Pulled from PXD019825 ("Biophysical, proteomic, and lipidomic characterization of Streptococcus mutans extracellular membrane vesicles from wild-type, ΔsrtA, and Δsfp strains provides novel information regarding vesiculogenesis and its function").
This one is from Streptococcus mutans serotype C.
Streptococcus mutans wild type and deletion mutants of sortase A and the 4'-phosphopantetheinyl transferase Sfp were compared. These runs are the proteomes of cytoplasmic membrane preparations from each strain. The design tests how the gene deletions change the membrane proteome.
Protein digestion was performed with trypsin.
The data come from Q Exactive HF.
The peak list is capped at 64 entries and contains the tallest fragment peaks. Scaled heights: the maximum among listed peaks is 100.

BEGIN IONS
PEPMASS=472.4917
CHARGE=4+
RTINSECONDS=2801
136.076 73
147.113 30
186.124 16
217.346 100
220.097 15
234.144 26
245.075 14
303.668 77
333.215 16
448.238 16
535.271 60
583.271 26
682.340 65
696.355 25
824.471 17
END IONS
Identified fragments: 147.113 -> y1 +K, 234.144 -> y2 +S, 333.215 -> y3 +V, 448.238 -> y4 +D, 535.271 -> y5 +S, 682.340 -> y6 +F, 136.076 -> imm(Y)
Leading candidate: QKLSDKYNEVFSDVSK
Est. probability: 0.90
Alternative assignments: none
Formula: C83H131N21O29 | Calculated mass: 1885.9422 Da | Mass error: -2.4 ppm | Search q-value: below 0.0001 | Protein match: CRISPR-associated endonuclease Cas9 (cas9, Q8DTE3) | Location: 341-356 | Order not shown by the fragments: Q1-V10